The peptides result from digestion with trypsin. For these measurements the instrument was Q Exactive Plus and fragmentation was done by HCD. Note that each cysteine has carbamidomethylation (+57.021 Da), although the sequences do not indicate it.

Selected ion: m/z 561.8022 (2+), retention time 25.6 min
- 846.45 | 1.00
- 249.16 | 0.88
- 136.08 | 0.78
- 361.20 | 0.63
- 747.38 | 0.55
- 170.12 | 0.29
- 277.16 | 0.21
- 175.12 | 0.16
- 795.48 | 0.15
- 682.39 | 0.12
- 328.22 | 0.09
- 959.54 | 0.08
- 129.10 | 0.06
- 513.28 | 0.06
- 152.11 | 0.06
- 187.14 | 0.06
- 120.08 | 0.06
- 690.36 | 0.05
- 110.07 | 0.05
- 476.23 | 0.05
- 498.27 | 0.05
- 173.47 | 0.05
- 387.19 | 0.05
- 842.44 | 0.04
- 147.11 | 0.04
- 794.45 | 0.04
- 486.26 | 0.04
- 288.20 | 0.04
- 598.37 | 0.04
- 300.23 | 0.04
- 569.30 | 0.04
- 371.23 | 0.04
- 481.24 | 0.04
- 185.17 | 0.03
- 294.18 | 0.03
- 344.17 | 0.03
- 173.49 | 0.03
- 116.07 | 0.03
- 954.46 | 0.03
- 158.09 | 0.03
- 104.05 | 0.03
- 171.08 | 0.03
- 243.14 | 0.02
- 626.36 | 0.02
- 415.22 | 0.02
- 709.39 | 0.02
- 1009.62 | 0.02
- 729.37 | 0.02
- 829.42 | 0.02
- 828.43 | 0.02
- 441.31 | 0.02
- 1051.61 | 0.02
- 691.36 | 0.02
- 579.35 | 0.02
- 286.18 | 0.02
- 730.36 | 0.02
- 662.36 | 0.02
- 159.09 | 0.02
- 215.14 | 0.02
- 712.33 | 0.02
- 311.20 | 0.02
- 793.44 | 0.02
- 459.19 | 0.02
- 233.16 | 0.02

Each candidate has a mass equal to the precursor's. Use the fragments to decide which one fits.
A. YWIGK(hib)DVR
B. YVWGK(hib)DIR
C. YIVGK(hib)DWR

C - YIVGK(hib)DWR. Number of matched b and y ions: 2 for A, 3 for B and 8 for C.

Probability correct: 0.90
Peak labels: Y immonium 136.08 | y1-NH3 158.09 | W immonium 159.09 | y1 175.12 | a2 249.16 | b2 277.16 | y2-NH3 344.17 | y2 361.20 | internal VGK(hib) 371.23 | internal GK(hib)D 387.19 | y3 476.23 | internal VGK(hib)D 486.26 | y4 690.36 | y5-H2O 729.37 | y5-NH3 730.36 | y5 747.38 | y6-H2O 828.43 | y6-NH3 829.42 | y6 846.45 | y7 959.54